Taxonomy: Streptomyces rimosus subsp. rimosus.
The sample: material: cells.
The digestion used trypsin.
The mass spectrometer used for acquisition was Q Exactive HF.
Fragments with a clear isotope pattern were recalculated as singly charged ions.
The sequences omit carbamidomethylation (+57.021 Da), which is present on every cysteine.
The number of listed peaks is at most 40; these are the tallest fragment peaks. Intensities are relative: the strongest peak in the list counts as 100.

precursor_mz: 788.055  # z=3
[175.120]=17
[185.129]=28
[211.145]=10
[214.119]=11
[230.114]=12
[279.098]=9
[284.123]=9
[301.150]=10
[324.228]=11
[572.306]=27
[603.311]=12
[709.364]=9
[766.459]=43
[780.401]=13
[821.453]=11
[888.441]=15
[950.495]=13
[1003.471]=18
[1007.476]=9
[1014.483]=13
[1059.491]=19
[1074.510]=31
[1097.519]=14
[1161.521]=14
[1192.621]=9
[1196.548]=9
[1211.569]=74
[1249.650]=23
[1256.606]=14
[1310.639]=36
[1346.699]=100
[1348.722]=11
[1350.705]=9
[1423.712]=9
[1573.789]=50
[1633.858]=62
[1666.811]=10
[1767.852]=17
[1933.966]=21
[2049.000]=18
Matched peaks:
y1 +R: 175.120
y5: 603.311
y8 +VAD: 888.441
y9 +D: 1003.471
y10 +A: 1074.510
y11 +H: 1211.569
y12 +V: 1310.639
y13 +L: 1423.712
y15 +PL: 1633.858
y19: 1933.966
y20 +D: 2049.000
b2 +AL: 185.129
b16: 1573.789
PL internal: 211.145
GEP internal: 284.123
PLL internal: 324.228
Ranking:
  ALEDGGGEPLLVHADVADEDALR (99%)
Modified residues: none; Chemical formula: C100H160N28O38; Protein: Phthiocerol/phenolphthiocerol synthesis polyketide synthase type I PpsE (ppsE3, A0ABY3ZBR3); Location: 1240-1262